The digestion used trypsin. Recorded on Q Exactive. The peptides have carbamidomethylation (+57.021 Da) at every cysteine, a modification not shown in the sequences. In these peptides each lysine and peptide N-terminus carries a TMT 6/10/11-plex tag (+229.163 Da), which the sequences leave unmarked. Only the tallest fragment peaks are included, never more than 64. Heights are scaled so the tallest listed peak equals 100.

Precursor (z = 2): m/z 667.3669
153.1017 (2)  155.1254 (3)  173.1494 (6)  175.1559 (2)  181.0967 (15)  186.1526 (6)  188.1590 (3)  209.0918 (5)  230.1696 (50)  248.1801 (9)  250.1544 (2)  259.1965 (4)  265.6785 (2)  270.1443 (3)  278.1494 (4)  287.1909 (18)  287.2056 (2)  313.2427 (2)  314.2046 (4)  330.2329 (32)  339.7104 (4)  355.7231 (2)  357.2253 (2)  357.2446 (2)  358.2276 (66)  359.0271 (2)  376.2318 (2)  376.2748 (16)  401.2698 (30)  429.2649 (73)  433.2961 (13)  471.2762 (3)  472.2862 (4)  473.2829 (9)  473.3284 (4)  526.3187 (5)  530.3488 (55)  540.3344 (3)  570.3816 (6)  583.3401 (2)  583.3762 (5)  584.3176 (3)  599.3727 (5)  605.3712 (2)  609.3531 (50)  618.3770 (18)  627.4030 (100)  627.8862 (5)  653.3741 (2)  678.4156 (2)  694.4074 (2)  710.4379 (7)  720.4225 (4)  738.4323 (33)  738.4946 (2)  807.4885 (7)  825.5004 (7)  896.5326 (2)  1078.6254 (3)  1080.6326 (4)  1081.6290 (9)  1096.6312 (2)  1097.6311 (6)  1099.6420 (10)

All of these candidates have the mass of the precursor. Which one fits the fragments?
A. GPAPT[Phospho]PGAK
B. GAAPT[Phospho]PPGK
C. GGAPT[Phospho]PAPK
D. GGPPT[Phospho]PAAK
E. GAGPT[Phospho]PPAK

B. How many b and y ions does each candidate match? 2 for A, 9 for B, 3 for C, 2 for D and 3 for E.

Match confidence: near certain, 99%
What each peak is: y4 at 627.4030, b3 at 429.2649, b2 at 358.2276, y3 at 530.3488, tag ion at 230.1696, b5-H3PO4 at 609.3531, a2 at 330.2329, a3 at 401.2698, precursor-H3PO4 2+ at 618.3770, b1 at 287.1909, y1 at 376.2748, y2 at 433.2961, y6-H3PO4 at 807.4885, y5-H3PO4 at 710.4379, b4 at 526.3187, a1 at 259.1965, y4 2+ at 314.2046, y5-H3PO4 2+ at 355.7231